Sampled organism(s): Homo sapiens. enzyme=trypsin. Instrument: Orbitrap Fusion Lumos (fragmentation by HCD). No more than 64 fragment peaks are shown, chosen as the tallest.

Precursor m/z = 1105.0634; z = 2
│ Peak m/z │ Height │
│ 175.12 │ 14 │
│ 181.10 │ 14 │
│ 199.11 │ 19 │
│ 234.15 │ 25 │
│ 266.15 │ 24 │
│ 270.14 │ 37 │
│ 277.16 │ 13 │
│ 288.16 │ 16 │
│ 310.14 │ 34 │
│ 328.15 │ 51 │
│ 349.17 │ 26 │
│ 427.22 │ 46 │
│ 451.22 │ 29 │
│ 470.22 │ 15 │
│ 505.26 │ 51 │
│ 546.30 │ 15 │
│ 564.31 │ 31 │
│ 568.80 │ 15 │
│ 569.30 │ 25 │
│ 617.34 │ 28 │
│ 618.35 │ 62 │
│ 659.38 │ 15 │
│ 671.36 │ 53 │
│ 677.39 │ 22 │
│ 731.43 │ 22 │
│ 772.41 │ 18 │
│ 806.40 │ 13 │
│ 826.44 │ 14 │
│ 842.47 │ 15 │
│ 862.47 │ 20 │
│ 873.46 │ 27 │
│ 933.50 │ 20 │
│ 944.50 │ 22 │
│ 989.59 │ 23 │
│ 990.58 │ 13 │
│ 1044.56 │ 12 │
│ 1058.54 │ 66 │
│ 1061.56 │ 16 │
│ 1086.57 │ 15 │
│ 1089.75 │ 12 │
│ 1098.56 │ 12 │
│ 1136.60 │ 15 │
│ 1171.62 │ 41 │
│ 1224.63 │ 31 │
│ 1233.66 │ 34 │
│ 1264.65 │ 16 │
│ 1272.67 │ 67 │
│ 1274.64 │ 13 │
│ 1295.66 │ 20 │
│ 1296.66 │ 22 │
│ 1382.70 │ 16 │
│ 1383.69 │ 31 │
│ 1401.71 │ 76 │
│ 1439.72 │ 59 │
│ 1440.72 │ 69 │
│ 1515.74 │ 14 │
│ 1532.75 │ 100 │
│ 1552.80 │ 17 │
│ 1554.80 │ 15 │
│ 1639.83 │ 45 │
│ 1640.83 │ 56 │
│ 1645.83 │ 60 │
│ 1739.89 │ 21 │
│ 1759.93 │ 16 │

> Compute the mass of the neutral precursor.
Neutral mass = 2 × (m/z − 1.00728) = 2208.112 Da.

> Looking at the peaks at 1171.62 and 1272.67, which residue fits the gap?
The gap amounts to 101.05; the matching residue is threonine (T) at residue mass 101.05.

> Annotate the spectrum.
ion	m/z
y1	175.12
y5	671.36
y6	772.41
y7	873.46
y8	944.50
y9	1058.54
y10	1171.62
y11	1272.67
y12	1401.71
y13	1532.75
y14	1645.83
y18^2+	1061.56
b3	288.16
b4	451.22
b5	564.31
b6	677.39
y12-H2O	1383.69
y13-NH3	1515.74
b3-H2O	270.14
b5-H2O	546.30
b6-H2O	659.38
internal TP-H2O	181.10
internal TP	199.11

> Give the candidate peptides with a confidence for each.
* SSLYLLMETLNATTPHYVR, highly likely

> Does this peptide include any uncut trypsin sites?
There are none.